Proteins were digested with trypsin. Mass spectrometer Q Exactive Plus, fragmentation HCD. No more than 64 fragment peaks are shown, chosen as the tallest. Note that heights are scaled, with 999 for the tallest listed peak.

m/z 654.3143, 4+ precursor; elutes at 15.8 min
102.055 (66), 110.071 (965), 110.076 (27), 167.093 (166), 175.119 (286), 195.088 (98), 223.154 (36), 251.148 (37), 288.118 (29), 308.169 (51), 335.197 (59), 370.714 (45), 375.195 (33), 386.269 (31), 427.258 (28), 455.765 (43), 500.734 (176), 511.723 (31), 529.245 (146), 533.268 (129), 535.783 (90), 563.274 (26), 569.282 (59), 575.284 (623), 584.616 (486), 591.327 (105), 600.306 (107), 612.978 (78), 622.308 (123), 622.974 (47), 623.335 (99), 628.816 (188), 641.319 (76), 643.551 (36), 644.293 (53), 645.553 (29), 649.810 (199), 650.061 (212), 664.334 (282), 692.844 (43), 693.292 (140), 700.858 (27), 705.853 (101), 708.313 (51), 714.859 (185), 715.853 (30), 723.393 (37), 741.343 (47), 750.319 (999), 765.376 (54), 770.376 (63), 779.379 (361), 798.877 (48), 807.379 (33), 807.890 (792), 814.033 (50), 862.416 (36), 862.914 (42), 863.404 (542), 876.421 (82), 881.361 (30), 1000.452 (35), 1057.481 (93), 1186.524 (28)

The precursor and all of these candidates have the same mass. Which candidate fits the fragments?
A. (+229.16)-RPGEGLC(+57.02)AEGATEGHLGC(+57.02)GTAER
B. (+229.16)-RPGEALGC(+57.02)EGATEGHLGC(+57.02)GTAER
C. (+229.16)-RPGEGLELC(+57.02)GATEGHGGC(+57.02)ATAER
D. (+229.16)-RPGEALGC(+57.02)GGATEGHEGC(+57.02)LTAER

B, (+229.16)-RPGEALGC(+57.02)EGATEGHLGC(+57.02)GTAER. b and y ions with a match: 27 for A, 30 for B, 5 for C and 10 for D.

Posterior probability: 99%
Fragment assignments: 102.055 immonium E, 110.071 immonium H, 167.093 GH-CO internal, 175.119 y1, 195.088 GH internal, 223.154 HL-CO internal, 251.148 HL internal, 288.118 TEG internal, 308.169 GHL internal, 335.197 b4^2, 370.714 b5^2, 375.195 y3, 386.269 b1, 427.258 b6^2, 455.765 b7^2, 500.734 y9^2, 529.245 y10^2, 533.268 y5, 535.783 b8^2, 584.616 b15^3, 600.306 b9^2, 622.308 b16^3, 628.816 b10^2, 641.319 b17^3, 644.293 y12^2, 649.810 precursor-H2O^4, 650.061 precursor-NH3^4, 664.334 b11^2, 693.292 y6, 705.853 b12-H2O^2, 708.313 y14^2, 714.859 b12^2, 723.393 b5-NH3, 750.319 y7, 770.376 b13-H2O^2, 779.379 b13^2, 798.877 b14-H2O^2, 807.890 b14^2, 863.404 y8, 876.421 b15^2, 881.361 y17^2, 1000.452 y9, 1057.481 y10, 1186.524 y11